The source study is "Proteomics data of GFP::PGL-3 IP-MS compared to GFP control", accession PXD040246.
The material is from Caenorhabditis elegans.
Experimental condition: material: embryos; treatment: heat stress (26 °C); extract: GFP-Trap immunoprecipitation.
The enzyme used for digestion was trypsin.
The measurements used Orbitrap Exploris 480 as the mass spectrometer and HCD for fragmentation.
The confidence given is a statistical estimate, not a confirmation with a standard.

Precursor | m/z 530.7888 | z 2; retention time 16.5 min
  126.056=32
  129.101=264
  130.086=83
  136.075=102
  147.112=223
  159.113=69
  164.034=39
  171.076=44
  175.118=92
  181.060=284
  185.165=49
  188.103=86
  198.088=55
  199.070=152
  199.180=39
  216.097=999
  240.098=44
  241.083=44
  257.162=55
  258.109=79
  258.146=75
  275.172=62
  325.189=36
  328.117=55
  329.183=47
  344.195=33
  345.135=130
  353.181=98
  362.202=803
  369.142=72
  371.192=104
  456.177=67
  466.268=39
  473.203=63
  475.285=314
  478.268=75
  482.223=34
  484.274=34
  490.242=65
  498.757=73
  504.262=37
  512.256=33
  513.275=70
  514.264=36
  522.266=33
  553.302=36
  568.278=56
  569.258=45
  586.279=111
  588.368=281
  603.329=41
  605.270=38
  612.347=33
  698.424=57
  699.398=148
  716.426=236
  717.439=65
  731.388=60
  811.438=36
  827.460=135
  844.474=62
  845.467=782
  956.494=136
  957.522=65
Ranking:
#1 SQEQLISQK (probable, 90%)
Modified residues: none | Calculated monoisotopic mass: 1059.5560 Da | Share of listed intensity explained: 72% | Protein: Human/fission yeast MIS (MInichromosome Stability) homolog (mis-12, Q9N3R7) | Taxon: Caenorhabditis elegans
Peak identities: 147.11 y1; 275.17 y2; 362.20 y3; 475.29 y4; 588.37 y5; 716.43 y6; 845.47 y7; 216.10 b2; 345.14 b3; 586.28 b5; 129.10 y1-H2O; 130.09 y1-NH3; 258.15 y2-NH3; 344.20 y3-H2O; 699.40 y6-NH3; 827.46 y7-H2O; 956.49 y8-NH3; 198.09 b2-H2O; 199.07 b2-NH3; 569.26 b5-NH3; 188.10 a2; 522.27 precursor-NH3++; 240.10 internal-QE-H2O; 258.11 internal-QE; 329.18 internal-ISQ; 353.18 internal-EQL-H2O; 371.19 internal-EQL; 484.27 internal-EQLI